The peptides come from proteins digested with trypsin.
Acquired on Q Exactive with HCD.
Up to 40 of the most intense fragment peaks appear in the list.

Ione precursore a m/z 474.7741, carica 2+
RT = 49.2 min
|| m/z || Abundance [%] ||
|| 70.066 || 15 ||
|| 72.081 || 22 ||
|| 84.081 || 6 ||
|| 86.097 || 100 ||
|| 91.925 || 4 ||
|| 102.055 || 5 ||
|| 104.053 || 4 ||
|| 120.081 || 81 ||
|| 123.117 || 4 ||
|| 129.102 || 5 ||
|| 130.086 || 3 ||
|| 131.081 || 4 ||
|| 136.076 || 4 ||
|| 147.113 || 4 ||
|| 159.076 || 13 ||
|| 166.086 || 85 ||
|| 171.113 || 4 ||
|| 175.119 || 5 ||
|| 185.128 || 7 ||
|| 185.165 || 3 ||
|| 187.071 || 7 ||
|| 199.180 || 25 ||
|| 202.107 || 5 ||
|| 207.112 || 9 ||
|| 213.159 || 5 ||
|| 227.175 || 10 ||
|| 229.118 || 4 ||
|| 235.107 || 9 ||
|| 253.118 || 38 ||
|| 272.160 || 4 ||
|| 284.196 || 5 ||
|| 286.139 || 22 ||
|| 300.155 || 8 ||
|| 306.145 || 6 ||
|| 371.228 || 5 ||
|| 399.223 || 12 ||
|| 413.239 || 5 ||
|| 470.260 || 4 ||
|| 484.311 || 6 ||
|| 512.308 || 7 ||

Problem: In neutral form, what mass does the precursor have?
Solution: 947.534 Da, the result of (m/z minus 1.00728) times 2.

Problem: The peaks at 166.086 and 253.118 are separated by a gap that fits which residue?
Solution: Gap 87.032: serine (S), residue mass 87.032.

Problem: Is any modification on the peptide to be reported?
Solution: No.

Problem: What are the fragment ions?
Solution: 86.097 [immonium L/I] | 166.086 [y1] | 120.081 [immonium F] | 253.118 [y2] | 199.180 [a2] | 72.081 [immonium V] | 286.139 [internal GEV] | 159.076 [internal AS] | 399.223 [internal LGEV] | 227.175 [b2] | 235.107 [y2-18] | 300.155 [internal LGE] | 187.071 [internal GE] | 512.308 [b5] | 185.128 [internal IA] | 484.311 [a5] | 306.145 [y3-18] | 284.196 [b3] | 413.239 [b4] | 102.055 [immonium E] | 213.159 [internal VI] | 371.228 [internal VIAS] | 229.118 [internal EV] | 131.081 [internal AS-28] | 171.113 [internal LG] | 272.160 [internal IAS] | 185.165 [internal VI-28]

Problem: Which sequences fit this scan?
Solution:
#1 LLGEVIASF	0.99

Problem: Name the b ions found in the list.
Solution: b2, b3, b4 and b5.